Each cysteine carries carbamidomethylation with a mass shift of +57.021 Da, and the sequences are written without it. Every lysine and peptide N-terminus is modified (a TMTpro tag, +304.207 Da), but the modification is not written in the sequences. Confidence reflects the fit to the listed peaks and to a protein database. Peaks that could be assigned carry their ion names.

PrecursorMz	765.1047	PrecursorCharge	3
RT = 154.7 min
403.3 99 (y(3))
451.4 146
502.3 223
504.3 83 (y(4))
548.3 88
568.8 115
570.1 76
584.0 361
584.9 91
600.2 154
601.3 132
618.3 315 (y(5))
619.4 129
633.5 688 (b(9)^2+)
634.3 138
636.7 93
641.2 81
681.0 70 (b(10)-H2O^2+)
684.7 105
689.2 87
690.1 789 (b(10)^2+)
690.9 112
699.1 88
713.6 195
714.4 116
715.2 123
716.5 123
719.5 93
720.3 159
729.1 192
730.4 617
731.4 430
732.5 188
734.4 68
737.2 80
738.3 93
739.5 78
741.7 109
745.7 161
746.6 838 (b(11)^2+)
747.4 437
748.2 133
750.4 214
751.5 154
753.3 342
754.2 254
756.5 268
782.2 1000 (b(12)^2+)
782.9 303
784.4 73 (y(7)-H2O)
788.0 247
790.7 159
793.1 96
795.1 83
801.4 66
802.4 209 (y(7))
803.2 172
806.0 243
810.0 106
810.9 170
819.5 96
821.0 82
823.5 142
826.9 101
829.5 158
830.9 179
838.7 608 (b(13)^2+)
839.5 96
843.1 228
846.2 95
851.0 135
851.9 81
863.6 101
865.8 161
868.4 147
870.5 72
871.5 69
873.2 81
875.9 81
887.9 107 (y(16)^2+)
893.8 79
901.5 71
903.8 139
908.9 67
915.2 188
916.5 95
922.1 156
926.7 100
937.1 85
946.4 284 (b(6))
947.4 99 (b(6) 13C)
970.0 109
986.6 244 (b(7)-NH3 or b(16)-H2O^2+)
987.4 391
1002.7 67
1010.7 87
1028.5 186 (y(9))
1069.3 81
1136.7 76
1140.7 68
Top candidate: TIQEVAGYVLIALNTVER
Estimated probability: 0.90
PTMs: only the fixed ones; Elemental formula: C97[13C]7H174N24[15N]2O31; Calculated mass: 2292.3014 Da; Error: -4.0 ppm; Cleavages seen: 9 of 17; From protein: Epidermal growth factor receptor (EGFR, P00533); Location: 81-98; Organism: Homo sapiens

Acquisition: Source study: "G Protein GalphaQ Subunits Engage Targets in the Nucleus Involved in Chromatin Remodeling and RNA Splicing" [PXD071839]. The biological source of the sample is Homo sapiens. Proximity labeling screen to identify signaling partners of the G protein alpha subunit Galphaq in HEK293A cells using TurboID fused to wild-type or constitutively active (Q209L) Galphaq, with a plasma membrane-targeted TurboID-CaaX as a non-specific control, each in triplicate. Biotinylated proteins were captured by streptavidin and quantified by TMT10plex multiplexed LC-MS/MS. Recorded for this sample: strain: HEK293A; material: cells; extract: streptavidin pulldown of biotinylated proteins; multiplexed conditions: Galphaq(Q209L)-TurboID, Galphaq(wild type)-TurboID, TurboID-CaaX control. Protein cleavage by trypsin. Acquired on Orbitrap Fusion with CID. Expect fragment mass errors of up to 0.5 m/z.